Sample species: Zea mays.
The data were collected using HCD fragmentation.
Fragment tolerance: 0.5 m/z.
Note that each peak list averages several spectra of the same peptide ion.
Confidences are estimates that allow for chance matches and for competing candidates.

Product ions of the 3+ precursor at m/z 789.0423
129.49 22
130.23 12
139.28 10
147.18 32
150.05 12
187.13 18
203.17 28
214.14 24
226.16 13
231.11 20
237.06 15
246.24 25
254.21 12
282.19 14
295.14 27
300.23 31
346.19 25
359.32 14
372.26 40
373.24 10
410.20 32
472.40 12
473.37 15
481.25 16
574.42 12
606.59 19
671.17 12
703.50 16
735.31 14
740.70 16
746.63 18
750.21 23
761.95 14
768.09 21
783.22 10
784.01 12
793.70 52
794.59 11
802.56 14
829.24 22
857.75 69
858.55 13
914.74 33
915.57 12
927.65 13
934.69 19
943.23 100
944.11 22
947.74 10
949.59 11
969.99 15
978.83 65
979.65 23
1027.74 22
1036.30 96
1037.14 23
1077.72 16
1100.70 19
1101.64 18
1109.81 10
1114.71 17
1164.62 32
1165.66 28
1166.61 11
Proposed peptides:
* M(ox)M(ox)DAGNGASSAEQRPQTELLVK (0.99)
Elemental formula: C95H161N29O37S2; Bond coverage: 16 of 21; Order not shown by the fragments: S10-A11, Q13-R14, P15-E18
Identified fragments:
y1-NH3 130.23
y1 147.18
y2 246.24
b2 295.14
y3 359.32
b3 410.20
y4 472.40
b4 481.25
y10²⁺ 606.59
y11²⁺ 671.17
y13²⁺ 750.21
p-H2O³⁺ 783.22
y14²⁺ 793.70
y15²⁺ 829.24
y16²⁺ 857.75
y17²⁺ 914.74
y8 927.65
y18²⁺ 943.23
b18²⁺ 947.74
y19²⁺ 978.83
y20²⁺ 1036.30
y21²⁺ 1109.81